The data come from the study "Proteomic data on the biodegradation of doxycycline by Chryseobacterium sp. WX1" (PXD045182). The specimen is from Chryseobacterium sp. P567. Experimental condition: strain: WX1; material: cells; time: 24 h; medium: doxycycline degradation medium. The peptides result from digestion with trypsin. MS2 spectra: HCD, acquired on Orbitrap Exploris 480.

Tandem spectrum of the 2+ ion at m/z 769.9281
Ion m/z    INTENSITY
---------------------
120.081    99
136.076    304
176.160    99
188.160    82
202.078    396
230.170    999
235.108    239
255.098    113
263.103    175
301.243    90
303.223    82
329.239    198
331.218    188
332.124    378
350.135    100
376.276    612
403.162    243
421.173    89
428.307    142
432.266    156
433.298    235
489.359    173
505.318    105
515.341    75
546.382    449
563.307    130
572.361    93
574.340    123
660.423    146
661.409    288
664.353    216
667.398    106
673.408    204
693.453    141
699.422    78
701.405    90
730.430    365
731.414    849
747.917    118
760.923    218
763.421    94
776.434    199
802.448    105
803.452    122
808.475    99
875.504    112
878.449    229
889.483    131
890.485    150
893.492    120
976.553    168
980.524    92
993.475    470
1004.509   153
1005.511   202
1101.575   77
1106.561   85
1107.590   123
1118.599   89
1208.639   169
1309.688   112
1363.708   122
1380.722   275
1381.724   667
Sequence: [+229.1629]-VVTSM[+15.9949]DDIGK[+229.1629] - 0.98
PTMs: a TMT 6/10/11-plex tag on the N-terminus, oxidation on M5 and a TMT 6/10/11-plex tag on K10 | Chemical formula: C60[13C]8H117N13[15N]2O22S | Calculated mass: 1537.8427 Da | Precursor error: -0.7 ppm | Intensity explained: 33% | Cleavages seen: 7 of 9 | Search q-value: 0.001 | Protein: Metallo-peptidase family M12B Reprolysin-like (CRDW_08210, A0ABN7CAW0) | Location: 13-22
Annotated peaks:
m/z 376.276: y1
m/z 433.298: y2
m/z 546.382: y3
m/z 661.409: y4
m/z 776.434: y5
m/z 329.239: b1
m/z 428.307: b2
m/z 763.421: b5
m/z 878.449: b6
m/z 993.475: b7
m/z 1106.561: b8
m/z 699.422: b5-64
m/z 301.243: a1
m/z 760.923: precursor-18(2+)
m/z 230.170: cleaved tag